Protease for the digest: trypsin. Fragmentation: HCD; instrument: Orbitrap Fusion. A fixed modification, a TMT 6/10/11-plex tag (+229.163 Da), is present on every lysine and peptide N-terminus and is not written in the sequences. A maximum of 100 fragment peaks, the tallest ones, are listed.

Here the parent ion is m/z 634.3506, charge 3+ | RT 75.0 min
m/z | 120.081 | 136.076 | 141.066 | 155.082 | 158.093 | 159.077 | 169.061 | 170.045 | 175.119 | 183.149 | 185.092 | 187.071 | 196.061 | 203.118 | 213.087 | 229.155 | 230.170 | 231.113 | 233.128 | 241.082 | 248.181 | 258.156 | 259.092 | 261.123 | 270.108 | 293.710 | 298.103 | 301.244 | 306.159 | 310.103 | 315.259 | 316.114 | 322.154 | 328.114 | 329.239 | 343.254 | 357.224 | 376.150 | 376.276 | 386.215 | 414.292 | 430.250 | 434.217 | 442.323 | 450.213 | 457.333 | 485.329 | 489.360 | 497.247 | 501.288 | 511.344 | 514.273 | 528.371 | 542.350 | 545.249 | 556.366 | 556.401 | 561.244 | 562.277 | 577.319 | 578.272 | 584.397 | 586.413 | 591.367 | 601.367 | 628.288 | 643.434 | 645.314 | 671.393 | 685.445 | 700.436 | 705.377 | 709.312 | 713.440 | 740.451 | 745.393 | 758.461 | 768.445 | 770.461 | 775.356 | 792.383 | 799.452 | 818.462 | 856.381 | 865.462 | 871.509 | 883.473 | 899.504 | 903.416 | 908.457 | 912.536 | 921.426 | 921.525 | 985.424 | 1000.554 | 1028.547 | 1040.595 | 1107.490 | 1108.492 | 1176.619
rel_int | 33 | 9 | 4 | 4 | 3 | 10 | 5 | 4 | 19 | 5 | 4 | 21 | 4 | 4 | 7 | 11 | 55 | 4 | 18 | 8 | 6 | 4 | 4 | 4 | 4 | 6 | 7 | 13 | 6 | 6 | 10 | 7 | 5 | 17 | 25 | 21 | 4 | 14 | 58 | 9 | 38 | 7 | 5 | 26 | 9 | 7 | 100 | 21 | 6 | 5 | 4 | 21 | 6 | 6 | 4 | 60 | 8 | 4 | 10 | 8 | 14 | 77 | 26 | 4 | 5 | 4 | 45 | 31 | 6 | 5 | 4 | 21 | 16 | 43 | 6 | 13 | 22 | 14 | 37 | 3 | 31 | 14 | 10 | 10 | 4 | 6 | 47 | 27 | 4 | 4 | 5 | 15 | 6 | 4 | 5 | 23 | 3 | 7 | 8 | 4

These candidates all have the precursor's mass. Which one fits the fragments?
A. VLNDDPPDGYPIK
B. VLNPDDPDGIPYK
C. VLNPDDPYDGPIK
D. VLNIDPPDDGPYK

Choose C, VLNPDDPYDGPIK. Matches (b and y ions) = 10 for A, 7 for B, 12 for C and 4 for D.

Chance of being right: 0.99
Identified fragments:
136.076: imm(Y)
230.170: whole tag
270.108: internal DGP
293.710: y3²⁺
301.244: a1
328.114: internal PDD
329.239: b1
376.150: internal DPY
376.276: y1
442.323: b2
489.360: y2
528.371: a3
556.366: b3
586.413: y3
643.434: y4
740.451: y5-H2O
758.461: y5
768.445: b5
865.462: b6-H2O
883.473: b6
921.525: y6